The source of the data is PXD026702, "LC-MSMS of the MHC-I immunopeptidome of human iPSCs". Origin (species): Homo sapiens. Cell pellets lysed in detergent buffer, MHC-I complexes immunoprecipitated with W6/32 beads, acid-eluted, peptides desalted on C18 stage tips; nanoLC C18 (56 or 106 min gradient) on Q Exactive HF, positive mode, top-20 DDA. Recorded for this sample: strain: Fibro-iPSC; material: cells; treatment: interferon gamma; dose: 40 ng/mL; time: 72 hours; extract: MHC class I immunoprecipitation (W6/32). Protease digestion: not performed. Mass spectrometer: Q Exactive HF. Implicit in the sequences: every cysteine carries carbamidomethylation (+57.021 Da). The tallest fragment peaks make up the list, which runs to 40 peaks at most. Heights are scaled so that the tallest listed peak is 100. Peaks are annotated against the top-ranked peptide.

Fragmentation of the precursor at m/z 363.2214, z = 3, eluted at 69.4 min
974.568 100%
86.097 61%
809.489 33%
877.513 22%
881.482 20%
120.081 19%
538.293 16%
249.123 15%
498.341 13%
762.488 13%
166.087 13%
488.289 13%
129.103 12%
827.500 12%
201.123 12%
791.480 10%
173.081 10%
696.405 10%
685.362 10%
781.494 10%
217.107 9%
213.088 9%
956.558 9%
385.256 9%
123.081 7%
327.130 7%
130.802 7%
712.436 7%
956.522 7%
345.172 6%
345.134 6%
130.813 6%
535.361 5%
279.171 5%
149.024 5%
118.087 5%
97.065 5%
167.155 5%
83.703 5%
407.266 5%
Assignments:
ion	m/z
y1 +F	166.087
y2 +L	279.171
y3 +K	407.266
y4 +K	535.361
y6 +NL	762.488
y7 +D	877.513
y8 +P	974.568
b7	809.489
y8-H2O	956.558
b7-H2O	791.480
a7	781.494
internal PD	213.088
internal PDN	327.130
internal PDNLKK	696.405
immonium L/I	86.097
immonium F	120.081
Best candidate: LPDNLKKLF (99%)
Modifications: none
Calculated mass: 1086.6437 Da
Intensity explained: 60%
Backbone bonds with an ion: 7 of 8
Taxon: Homo sapiens
Observed mass: 1086.642 Da
Stretches of unproven order: N4-L5